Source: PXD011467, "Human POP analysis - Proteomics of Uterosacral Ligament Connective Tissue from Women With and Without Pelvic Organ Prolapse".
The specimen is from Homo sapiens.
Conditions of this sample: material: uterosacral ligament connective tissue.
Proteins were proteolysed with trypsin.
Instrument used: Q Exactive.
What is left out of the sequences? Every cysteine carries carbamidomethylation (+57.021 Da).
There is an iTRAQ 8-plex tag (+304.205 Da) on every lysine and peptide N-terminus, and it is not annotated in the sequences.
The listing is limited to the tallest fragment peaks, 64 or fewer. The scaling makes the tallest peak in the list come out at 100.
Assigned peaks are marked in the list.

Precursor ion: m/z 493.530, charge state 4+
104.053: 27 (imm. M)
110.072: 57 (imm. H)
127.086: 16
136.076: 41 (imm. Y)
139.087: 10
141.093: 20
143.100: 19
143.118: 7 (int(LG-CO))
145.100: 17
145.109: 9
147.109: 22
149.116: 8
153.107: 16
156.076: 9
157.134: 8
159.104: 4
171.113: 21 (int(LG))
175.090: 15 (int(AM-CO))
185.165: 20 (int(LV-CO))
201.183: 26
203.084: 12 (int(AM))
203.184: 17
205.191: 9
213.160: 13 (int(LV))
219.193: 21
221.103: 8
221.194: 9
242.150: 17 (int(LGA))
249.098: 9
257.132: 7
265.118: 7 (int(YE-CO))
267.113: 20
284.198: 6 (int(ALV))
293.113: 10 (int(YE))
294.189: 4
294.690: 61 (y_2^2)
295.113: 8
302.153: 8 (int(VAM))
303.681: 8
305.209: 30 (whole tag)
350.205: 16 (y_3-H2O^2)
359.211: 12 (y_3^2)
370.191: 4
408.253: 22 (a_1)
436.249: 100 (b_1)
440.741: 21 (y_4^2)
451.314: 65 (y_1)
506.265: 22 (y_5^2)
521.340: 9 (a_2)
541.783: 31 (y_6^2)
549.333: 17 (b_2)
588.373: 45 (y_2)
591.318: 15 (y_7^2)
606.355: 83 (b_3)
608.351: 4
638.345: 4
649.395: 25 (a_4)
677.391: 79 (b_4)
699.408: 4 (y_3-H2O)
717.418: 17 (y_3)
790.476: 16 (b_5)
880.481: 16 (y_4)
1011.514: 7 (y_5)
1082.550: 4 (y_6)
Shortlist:
1. MLGALVAMYEHK 99%
Calculated mass: 1970.0943 Da
Explained intensity: 76%
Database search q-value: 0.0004
From protein: Glucose-6-phosphate isomerase (GPI, P06744)
Location: 486-497
Observed mass: 1970.091 Da
Cleavage: one end was not made by the enzyme